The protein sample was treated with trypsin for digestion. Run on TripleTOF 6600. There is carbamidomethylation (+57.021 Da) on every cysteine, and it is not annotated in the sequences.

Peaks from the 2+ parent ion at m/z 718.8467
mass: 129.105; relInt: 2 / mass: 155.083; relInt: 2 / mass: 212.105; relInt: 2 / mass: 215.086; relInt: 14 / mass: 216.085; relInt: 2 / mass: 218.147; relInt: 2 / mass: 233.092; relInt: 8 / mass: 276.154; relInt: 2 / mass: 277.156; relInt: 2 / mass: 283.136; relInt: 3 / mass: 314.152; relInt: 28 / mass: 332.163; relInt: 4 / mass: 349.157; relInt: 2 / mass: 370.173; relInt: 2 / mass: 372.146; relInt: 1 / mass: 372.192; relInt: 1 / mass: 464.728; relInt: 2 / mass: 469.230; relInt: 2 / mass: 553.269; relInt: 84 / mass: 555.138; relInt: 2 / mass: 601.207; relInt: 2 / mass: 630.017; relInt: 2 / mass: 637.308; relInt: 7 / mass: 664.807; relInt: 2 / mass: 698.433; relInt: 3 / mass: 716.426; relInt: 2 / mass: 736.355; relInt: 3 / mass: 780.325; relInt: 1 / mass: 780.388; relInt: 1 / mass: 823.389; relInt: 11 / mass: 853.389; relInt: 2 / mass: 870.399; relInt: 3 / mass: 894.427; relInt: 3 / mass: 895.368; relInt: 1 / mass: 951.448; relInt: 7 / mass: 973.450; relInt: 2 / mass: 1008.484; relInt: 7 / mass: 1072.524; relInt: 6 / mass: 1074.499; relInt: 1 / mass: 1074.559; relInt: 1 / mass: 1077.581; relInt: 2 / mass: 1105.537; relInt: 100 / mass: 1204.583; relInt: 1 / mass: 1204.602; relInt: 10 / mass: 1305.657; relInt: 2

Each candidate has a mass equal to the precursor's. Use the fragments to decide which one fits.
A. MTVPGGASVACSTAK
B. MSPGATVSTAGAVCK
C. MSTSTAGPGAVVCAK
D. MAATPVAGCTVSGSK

A, namely MTVPGGASVACSTAK. Matched fragment ions of the b and y series: 13 for A, 1 for B, 2 for C and 1 for D.

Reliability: confident
Peak annotations: 155.083 [internal PG], 215.086 [b2-H2O], 218.147 [y2], 233.092 [b2], 314.152 [b3-H2O], 332.163 [b3], 370.173 [internal PGGAS], 553.269 [y12 2+], 637.308 [y6], 736.355 [y7], 823.389 [y8], 894.427 [y9], 951.448 [y10], 1008.484 [y11], 1105.537 [y12], 1204.602 [y13], 1305.657 [y14]